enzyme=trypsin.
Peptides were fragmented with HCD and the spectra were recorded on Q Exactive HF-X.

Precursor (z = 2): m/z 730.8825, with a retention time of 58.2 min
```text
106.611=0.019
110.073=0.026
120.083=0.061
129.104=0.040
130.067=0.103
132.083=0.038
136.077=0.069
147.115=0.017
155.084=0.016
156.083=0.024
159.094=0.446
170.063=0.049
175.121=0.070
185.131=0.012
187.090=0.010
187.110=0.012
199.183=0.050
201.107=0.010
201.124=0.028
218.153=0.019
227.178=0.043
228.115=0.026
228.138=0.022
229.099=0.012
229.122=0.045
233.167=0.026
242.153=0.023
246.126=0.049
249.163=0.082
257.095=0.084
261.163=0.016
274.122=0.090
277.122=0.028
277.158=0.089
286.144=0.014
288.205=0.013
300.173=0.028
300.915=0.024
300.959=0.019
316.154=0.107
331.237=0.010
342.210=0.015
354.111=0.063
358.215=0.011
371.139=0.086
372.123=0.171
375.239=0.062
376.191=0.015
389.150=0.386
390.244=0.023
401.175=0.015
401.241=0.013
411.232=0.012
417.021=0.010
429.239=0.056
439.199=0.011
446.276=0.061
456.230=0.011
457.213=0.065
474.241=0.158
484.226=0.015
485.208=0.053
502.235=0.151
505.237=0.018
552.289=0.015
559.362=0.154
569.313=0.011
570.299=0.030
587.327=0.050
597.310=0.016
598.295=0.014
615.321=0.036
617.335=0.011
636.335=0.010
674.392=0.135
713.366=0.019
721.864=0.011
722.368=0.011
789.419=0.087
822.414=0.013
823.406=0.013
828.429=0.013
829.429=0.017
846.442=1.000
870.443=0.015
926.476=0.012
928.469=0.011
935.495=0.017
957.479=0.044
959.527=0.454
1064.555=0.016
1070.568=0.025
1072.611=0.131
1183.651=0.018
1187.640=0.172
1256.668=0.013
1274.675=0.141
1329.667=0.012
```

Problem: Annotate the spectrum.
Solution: 159.09: imm. W; 175.12: y1; 185.13: internal-LA; 199.18: internal-LI-CO; 201.12: internal-SL; 227.18: internal-LI; 229.12: internal-DL; 246.13: a2; 274.12: b2; 286.14: internal-IGD; 288.21: y2; 316.15: internal-SDL; 358.22: y3-NH3; 371.14: b3-H2O; 375.24: y3; 389.15: b3; 401.18: internal-IGDD; 429.24: internal-SDLI; 446.28: y4; 474.24: a4; 484.23: b4-H2O; 502.24: b4; 559.36: y5; 587.33: a5; 597.31: b5-H2O; 615.32: b5; 674.39: y6; 722.37: precursor-NH3²⁺; 789.42: y7; 828.43: y8-H2O; 846.44: y8; 959.53: y9; 1072.61: y10; 1187.64: y11; 1256.67: y12-H2O; 1274.68: y12

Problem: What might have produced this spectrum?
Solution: WSDLIGDDLASLR (99%)

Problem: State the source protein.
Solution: Uncharacterized protein (KIJ12_01790, A0A9Q3SWK7, Leuconostoc gasicomitatum), residues 50 to 62.

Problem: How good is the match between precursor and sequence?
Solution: From the calculated m/z, 730.8726, an error of +13.5 ppm follows.

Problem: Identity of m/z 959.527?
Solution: m/z 959.527 represents y9, namely the last 9 residues (IGDDLASLR), charge 1+.